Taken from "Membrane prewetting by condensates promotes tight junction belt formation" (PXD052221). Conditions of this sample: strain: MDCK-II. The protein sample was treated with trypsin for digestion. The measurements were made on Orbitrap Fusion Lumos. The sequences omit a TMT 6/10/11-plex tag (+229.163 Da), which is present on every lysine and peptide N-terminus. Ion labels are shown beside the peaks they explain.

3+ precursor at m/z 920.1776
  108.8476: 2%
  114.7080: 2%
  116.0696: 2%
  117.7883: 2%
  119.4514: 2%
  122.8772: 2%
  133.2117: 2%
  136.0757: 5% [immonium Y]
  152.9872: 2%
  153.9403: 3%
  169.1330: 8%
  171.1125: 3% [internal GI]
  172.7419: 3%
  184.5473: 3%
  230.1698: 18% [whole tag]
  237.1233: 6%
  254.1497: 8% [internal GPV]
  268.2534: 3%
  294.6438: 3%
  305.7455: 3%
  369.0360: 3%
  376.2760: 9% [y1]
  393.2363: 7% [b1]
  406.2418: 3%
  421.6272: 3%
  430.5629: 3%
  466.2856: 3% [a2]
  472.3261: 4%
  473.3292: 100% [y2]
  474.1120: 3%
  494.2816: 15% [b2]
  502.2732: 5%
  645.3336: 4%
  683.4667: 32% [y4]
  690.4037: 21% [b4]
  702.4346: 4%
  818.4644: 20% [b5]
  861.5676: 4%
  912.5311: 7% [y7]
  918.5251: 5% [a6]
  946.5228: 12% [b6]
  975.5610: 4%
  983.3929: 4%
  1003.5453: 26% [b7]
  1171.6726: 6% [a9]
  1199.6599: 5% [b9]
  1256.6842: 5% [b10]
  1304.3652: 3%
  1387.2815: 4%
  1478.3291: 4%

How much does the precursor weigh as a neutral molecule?
First m/z − 1.00728, then × 3: 2757.511 Da.

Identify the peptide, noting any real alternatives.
{"YTPVQQGPVGINVTYGGDPIPK": "99%"}

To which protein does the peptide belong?
Filamin A (FLNA, A0A8C0TBZ3), residues 937 to 958 (not unique: other genes encoding it, 3).

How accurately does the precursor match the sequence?
The error is +0.1 ppm relative to the theoretical m/z of 920.1775.

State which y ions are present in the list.
y1, y2, y4 and y7.